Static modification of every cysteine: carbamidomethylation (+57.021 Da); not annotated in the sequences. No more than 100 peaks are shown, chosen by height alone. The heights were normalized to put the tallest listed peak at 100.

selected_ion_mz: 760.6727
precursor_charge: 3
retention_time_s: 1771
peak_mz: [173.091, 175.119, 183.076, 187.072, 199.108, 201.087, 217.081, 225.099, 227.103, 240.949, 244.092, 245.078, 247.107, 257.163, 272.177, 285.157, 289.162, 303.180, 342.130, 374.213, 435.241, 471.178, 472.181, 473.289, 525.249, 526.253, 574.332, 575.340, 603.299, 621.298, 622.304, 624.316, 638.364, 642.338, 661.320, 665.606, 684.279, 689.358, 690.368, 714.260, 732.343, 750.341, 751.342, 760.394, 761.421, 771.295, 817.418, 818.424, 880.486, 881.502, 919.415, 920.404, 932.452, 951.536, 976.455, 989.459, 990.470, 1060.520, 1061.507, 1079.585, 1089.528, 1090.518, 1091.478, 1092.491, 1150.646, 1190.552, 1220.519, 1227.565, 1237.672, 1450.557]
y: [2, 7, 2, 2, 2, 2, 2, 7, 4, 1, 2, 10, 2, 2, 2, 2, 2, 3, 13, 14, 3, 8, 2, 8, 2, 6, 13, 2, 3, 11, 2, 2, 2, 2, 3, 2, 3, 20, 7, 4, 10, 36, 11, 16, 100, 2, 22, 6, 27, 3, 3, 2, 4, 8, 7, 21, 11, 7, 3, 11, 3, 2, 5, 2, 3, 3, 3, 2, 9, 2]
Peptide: HSPLGEEPEDEAGDGADTVAQR
Certainty: 99%
Competing matches: none found
PTMs: none
Theoretical neutral mass: 2278.9938 Da
Source protein: tRNA (Uracil-5-)-methyltransferase (TGGT1_250750, S7V0K0)
Residues the ladder does not order: H1-S2, P3-L4, G5-E6, P8-E9, G15-A16
Fragment annotation: {"175.119": "y1", "303.180": "y2", "374.213": "y3", "473.289": "y4", "574.332": "y5", "689.358": "y6", "817.418": "y8", "932.452": "y9", "989.459": "y10", "1060.520": "y11", "225.099": "b2", "435.241": "b4", "621.298": "b6", "750.341": "b7", "976.455": "b9", "1091.478": "b10", "1220.519": "b11", "603.299": "b6-H2O", "732.343": "b7-H2O", "173.091": "internal EA-CO", "183.076": "internal EA-H2O", "187.072": "internal GE", "199.108": "internal EP-CO", "201.087": "internal EA", "217.081": "internal DT", "227.103": "internal EP", "244.092": "internal AGD", "245.078": "internal ED", "342.130": "internal PED", "526.253": "internal PLGEE", "575.340": "y5 isotope", "622.304": "b6 isotope", "690.368": "y6 isotope", "751.342": "b7 isotope", "818.424": "y8 isotope", "990.470": "y10 isotope"}

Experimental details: The sample is from Toxoplasma gondii GT1. RON4 immunoprecipitate run into SDS-PAGE gel, in-gel trypsin digestion, nanoLC (Easy nLC 1000, C18) on Q Exactive Plus Orbitrap. Protein cleavage by trypsin. Instrument for these spectra: Q Exactive Plus.